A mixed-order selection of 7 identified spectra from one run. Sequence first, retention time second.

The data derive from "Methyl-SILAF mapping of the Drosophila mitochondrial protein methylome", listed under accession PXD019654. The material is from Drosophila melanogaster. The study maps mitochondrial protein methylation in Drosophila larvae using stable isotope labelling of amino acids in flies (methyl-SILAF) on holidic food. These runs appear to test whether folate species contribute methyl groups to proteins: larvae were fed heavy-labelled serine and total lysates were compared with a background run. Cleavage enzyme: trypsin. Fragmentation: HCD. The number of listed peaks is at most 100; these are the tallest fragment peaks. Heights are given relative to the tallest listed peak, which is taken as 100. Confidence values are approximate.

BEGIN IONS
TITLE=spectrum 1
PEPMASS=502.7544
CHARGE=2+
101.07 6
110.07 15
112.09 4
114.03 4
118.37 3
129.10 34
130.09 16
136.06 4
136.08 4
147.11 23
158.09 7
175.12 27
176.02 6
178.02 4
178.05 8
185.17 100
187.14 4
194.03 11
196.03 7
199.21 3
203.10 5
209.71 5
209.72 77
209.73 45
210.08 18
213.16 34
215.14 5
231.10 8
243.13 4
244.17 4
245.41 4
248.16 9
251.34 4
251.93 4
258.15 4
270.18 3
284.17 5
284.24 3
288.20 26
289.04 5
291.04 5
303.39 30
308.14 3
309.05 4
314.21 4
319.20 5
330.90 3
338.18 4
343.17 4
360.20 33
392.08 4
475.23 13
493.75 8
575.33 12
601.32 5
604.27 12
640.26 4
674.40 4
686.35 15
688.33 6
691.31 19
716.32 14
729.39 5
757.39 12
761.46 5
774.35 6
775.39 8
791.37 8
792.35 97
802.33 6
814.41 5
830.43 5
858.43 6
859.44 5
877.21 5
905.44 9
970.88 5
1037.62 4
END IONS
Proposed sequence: VITSEN(deam)ANR - 98%
Interpreted peaks: 112.09 is imm R-17, 158.09 is y1-17, 175.12 is y1, 185.17 is a2, 213.16 is b2, 314.21 is b3, 343.17 is y3-17, 360.20 is y3, 475.23 is y4, 493.75 is precursor-18^2, 604.27 is y5, 691.31 is y6, 774.35 is y7-18, 792.35 is y7, 905.44 is y8
Eluted at 41.0 min

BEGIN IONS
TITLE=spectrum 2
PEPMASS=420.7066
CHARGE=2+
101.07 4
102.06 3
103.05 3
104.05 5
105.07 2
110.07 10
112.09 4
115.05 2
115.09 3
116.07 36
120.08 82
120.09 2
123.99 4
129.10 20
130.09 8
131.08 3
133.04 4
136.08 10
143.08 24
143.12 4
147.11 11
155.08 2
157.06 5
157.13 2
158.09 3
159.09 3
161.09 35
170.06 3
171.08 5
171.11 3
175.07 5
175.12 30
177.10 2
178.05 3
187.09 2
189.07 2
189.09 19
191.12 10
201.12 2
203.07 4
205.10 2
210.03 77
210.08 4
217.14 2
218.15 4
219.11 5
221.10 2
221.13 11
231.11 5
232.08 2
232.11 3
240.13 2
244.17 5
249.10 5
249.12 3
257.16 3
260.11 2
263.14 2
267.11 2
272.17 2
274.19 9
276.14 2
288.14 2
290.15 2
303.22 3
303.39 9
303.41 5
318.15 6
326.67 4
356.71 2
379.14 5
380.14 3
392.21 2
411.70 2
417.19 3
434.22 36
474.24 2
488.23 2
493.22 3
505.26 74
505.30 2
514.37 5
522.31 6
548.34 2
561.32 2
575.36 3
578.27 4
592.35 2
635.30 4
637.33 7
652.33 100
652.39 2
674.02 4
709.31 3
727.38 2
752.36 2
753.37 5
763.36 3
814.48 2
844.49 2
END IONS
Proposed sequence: STFAC(cam)VR - 99%
Interpreted peaks: 112.09 is imm R-17, 120.08 is imm F, 133.04 is imm C(cam), 158.09 is y1-17, 161.09 is a2, 171.08 is b2-18, 175.12 is y1, 189.09 is b2, 191.12 is FA-28 internal, 219.11 is FA internal, 221.13 is TF-28 internal, 231.11 is TF-18 internal, 232.08 is AC(cam) internal, 232.11 is C(cam)V-28 internal, 249.12 is TF internal, 257.16 is y2-17, 260.11 is C(cam)V internal, 274.19 is y2, 318.15 is b3-18, 326.67 is y5^2, 379.14 is FAC(cam) internal, 411.70 is precursor-18^2, 417.19 is y3-17, 434.22 is y3, 488.23 is y4-17, 505.26 is y4, 635.30 is y5-17, 652.33 is y5, 753.37 is y6
Eluted at 58.7 min

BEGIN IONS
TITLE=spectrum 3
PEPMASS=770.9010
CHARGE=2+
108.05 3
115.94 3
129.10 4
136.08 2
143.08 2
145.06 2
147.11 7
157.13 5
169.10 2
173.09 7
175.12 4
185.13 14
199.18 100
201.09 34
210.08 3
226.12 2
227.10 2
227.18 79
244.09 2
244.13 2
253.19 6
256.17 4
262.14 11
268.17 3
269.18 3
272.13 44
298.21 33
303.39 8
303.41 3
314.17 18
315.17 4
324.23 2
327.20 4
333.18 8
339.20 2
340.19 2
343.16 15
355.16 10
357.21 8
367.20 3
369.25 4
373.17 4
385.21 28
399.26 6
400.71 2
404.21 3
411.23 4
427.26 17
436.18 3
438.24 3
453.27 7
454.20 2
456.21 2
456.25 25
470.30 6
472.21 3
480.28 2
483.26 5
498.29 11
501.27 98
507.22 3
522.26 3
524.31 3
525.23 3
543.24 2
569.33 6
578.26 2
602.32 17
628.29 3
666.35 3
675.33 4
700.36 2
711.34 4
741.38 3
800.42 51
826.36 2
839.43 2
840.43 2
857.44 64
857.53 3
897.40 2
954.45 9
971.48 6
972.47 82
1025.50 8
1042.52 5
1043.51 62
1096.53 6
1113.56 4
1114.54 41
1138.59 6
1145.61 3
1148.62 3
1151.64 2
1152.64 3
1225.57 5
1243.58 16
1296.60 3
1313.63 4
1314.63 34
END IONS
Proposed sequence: IIAEAAN(deam)GPTTPAADK - 99%
Interpreted peaks: 129.10 is y1-18, 143.08 is AA internal, 147.11 is y1, 157.13 is IA-28 internal, 169.10 is PA internal, 173.09 is AE-28 internal, 185.13 is IA internal, 199.18 is a2, 201.09 is AE internal, 227.18 is b2, 244.09 is AN(deam)G internal, 244.13 is y2-18, 262.14 is y2, 272.13 is AEA internal, 298.21 is b3, 314.17 is IAE internal, 315.17 is y3-18, 333.18 is y3, 343.16 is AEAA internal, 355.16 is PAAD internal, 385.21 is IAEA internal, 399.26 is a4, 400.71 is y8^2, 404.21 is y4, 427.26 is b4, 470.30 is a5, 480.28 is b5-18, 483.26 is y5-18, 498.29 is b5, 501.27 is y5, 522.26 is y11^2, 569.33 is b6, 602.32 is y6, 666.35 is b7-18, 741.38 is b8, 800.42 is y8, 839.43 is y9-18, 840.43 is y9-18 isotope, 857.44 is y9, 954.45 is y10-18, 972.47 is y10, 1025.50 is y11-18, 1043.51 is y11, 1096.53 is y12-18, 1114.54 is y12, 1225.57 is y13-18, 1243.58 is y13, 1296.60 is y14-18, 1314.63 is y14
Eluted at 64.1 min

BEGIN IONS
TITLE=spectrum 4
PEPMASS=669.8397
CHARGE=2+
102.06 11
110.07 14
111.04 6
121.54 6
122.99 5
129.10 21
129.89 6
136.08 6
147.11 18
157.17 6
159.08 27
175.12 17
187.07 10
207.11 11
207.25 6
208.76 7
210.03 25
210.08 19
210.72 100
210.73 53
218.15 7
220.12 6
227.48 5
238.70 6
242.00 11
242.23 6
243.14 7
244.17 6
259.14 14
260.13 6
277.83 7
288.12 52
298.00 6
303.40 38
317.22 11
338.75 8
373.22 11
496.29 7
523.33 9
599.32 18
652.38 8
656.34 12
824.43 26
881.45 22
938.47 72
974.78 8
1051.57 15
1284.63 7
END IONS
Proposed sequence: TGEIGGPAGPEPTR - 99%
Interpreted peaks: 102.06 is imm E, 159.08 is b2, 175.12 is y1, 259.14 is y2-17, 260.13 is a3, 288.12 is b3, 373.22 is y3, 599.32 is y5, 656.34 is y6, 824.43 is y8, 881.45 is y9, 938.47 is y10, 1051.57 is y11
Eluted at 59.0 min

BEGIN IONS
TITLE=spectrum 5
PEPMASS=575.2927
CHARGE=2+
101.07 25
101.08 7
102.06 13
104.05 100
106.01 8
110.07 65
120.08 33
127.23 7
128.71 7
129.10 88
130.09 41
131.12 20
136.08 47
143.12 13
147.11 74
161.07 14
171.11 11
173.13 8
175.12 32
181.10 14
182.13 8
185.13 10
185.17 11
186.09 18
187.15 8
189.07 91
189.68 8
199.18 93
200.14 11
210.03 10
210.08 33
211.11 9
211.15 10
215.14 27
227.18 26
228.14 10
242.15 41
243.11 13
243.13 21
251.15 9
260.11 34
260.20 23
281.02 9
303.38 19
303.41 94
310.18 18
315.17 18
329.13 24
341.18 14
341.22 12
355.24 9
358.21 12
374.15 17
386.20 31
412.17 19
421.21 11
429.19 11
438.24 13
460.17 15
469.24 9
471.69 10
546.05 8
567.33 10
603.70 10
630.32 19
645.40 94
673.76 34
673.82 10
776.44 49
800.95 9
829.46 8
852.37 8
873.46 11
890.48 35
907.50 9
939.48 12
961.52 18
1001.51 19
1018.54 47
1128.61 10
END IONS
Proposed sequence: MGANMASNLIK - 99%
Interpreted peaks: 104.05 is imm M, 129.10 is y1-18, 130.09 is y1-17, 147.11 is y1, 161.07 is a2, 189.07 is b2, 243.11 is GAN internal, 260.11 is b3, 260.20 is y2, 315.17 is SNL internal, 341.22 is NLI internal, 374.15 is b4, 386.20 is ASNL internal, 645.40 is y6, 776.44 is y7, 873.46 is y8-17, 890.48 is y8, 961.52 is y9, 1001.51 is y10-17, 1018.54 is y10
Eluted at 88.9 min

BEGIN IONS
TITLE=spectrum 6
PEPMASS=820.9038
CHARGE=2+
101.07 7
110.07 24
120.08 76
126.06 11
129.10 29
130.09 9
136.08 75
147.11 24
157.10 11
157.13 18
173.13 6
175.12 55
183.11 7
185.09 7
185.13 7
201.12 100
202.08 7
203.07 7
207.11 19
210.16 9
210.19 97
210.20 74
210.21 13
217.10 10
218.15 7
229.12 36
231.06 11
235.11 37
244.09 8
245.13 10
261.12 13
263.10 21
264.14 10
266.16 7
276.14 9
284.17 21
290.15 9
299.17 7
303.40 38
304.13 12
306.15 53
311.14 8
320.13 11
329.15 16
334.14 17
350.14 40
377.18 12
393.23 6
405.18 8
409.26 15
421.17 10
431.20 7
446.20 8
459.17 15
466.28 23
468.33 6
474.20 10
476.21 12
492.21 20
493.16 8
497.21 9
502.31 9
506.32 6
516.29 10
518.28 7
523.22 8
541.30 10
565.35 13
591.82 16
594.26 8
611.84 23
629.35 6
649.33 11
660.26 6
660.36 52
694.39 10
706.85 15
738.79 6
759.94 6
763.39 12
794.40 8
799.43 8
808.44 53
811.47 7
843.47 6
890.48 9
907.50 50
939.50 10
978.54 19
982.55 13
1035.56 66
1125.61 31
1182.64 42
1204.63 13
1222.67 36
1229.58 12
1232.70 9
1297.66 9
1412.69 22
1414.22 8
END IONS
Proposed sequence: DLN(deam)DFGAVNEVYKR - 99%
Interpreted peaks: 120.08 is imm F, 136.08 is imm Y, 175.12 is y1, 201.12 is a2, 229.12 is b2, 276.14 is FGA internal, 320.13 is DFG internal, 459.17 is b4, 466.28 is y3, 518.28 is y9^2, 565.35 is y4, 591.82 is y10^2, 649.33 is y11^2, 694.39 is y5, 706.85 is y12^2, 763.39 is y13^2, 808.44 is y6, 890.48 is y7-17, 907.50 is y7, 978.54 is y8, 1035.56 is y9, 1182.64 is y10, 1297.66 is y11, 1412.69 is y12
Eluted at 96.1 min

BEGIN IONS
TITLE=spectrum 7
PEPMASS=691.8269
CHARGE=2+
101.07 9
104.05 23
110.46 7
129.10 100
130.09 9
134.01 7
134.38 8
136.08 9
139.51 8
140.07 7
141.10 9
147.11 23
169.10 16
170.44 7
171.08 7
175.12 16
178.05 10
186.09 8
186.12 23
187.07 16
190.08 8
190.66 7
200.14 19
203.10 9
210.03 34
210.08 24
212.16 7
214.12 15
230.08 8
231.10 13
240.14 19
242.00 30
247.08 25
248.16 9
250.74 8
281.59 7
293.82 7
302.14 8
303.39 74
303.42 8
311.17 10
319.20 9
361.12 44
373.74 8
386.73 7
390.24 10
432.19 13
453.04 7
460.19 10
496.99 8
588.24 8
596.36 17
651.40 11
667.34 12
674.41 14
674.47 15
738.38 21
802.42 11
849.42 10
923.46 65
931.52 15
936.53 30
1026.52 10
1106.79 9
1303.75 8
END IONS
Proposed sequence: MN(deam)NVGQANYAATK - 98%
Interpreted peaks: 101.07 is imm Q, 104.05 is imm M, 129.10 is y1-18, 130.09 is y1-17, 136.08 is imm Y, 147.11 is y1, 247.08 is b2, 248.16 is y2, 319.20 is y3, 361.12 is b3, 390.24 is y4, 432.19 is a4, 460.19 is b4, 667.34 is y6, 738.38 is y7, 849.42 is y8-17, 923.46 is y9
Eluted at 59.0 min